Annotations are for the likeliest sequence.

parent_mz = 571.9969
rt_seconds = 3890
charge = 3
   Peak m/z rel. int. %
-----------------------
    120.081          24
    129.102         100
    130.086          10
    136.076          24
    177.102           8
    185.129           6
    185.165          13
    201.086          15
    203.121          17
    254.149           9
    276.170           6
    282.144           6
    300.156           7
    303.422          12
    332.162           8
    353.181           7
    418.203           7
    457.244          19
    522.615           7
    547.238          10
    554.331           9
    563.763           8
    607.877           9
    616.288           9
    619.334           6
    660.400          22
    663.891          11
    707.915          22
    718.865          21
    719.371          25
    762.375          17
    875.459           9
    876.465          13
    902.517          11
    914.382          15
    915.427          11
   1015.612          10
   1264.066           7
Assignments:
y(6): 660.400
y(8): 902.517
y(9): 1015.612
y(11)^2: 607.877
y(13)^2: 707.915
b(3): 300.156
y(1)-H2O: 129.102
y(1)-NH3: 130.086
y(12)-NH3^2: 663.891
b(3)-H2O: 282.144
b(4)-H2O: 353.181
Best match: EGIAEAKLEITNGLKK, 90%
Molecular formula: C75H132N20O25
Theoretical neutral mass: 1712.9672 Da
Intensity explained: 39%
Cleavages seen: 5 of 15
Protein match: UDP-N-acetylmuramoyl-tripeptide--D-alanyl-D-alanine ligase (murF, A0ABM5M5L4)
Observed mass: 1712.969 Da
Order taken from the database: E1-I3, A4-E5, A6-K7, E9-I10, T11-K16

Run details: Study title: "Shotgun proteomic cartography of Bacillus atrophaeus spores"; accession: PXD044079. Organism of origin: Bacillus atrophaeus ATCC 9372. The proteins underwent trypsin digestion. MS instrument: Q Exactive HF.